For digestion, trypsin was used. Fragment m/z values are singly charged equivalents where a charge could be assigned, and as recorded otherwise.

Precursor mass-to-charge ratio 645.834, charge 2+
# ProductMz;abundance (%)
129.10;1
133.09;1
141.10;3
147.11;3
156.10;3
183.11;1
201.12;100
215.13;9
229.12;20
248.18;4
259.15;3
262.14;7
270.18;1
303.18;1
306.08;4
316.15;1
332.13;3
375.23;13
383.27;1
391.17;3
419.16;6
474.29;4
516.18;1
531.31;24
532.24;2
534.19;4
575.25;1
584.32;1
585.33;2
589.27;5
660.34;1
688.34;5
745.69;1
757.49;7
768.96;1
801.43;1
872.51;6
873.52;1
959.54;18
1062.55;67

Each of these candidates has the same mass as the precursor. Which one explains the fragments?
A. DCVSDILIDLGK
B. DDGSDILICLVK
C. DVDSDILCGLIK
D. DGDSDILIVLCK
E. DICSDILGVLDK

DICSDILGVLDK, listed as E. How many b and y ions match? 1 for A, 1 for B, 1 for C, 1 for D and 13 for E.

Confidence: very high, 99%
Ion assignments:
m/z 129.10: y1-H2O
m/z 147.11: y1
m/z 201.12: a2
m/z 229.12: b2
m/z 262.14: y2
m/z 270.18: internal LGV
m/z 306.08: internal CSD
m/z 316.15: internal SDI
m/z 332.13: b3
m/z 375.23: y3
m/z 391.17: a4
m/z 419.16: b4
m/z 474.29: y4
m/z 516.18: b5-H2O
m/z 531.31: y5
m/z 534.19: b5
m/z 757.49: y7
m/z 872.51: y8
m/z 959.54: y9
m/z 1062.55: y10